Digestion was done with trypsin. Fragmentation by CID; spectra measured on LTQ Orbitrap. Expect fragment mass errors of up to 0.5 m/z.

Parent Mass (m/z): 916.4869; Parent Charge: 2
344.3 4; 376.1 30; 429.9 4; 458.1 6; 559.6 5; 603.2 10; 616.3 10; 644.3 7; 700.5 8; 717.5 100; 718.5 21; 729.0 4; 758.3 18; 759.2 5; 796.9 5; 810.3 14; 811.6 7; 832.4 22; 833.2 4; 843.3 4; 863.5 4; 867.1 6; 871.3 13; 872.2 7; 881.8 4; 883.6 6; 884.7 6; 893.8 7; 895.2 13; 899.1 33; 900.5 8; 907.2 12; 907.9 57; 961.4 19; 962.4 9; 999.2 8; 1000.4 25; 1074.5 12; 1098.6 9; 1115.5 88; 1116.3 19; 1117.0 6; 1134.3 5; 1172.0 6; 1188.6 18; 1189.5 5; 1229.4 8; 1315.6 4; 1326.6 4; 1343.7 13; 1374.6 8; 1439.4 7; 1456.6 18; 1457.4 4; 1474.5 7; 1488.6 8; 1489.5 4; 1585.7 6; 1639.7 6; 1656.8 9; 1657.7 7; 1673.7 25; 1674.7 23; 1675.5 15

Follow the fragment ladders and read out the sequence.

Neutral mass 1830.959 Da (precursor m/z 916.4869, 2+).

y series | from C-terminus | start H2O + H+ (19.018):
y1 376.1: +357.1 = K(+229.16)
y3 603.2: +227.1 = a gap that could be A + R, or L/I + N, or Q + V
y4 717.5: +114.3 = N
y5 832.4: +114.9 = D
y6 961.4: +129.0 = E
y7 1074.5: +113.1 = L/I
y8 1188.6: +114.1 = N
y9 1374.6: +186.0 = W
y10 1488.6: +114.0 = N
The last y ion falls 343.4 short of MH+, which corresponds to N with the terminal +229.16

We read the b series from the N-terminus, starting from a proton (1.007):
b1 344.3: +343.3 = N with the terminal +229.16
b2 458.1: +113.8 = N
b3 644.3: +186.2 = W
b4 758.3: +114.0 = N
b5 871.3: +113.0 = L/I
b6 1000.4: +129.1 = E
b7 1115.5: +115.1 = D
b8 1229.4: +113.9 = N
b9 1343.7: +114.3 = N
b10 1456.6: +112.9 = L/I
Going from the last b ion to the whole peptide (MH+ minus water): 357.4 = K(+229.16)

Calculated mass 1830.963 Da; matched peptide [+229.1629]-NNWNIEDNNIK[+229.1629]. The masses do not tell L from I, so that choice is not read from the ladders.

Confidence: almost certain, 99%
Marked peaks: 376.1 (y_1), 603.2 (y_3), 717.5 (y_4), 832.4 (y_5), 961.4 (y_6), 1074.5 (y_7), 1188.6 (y_8), 1374.6 (y_9), 1488.6 (y_10), 344.3 (b_1), 458.1 (b_2), 644.3 (b_3), 758.3 (b_4), 871.3 (b_5), 1000.4 (b_6), 1115.5 (b_7), 1229.4 (b_8), 1343.7 (b_9), 1456.6 (b_10), 700.5 (y_4-NH3), 1326.6 (b_9-NH3), 616.3 (a_3), 1315.6 (a_9), 907.2 (p-H2O^2), 718.5 (y_4+i), 759.2 (b_4+i), 872.2 (b_5+i), 962.4 (y_6+i), 1116.3 (b_7+i), 1189.5 (y_8+i), 1457.4 (b_10+i), 1489.5 (y_10+i)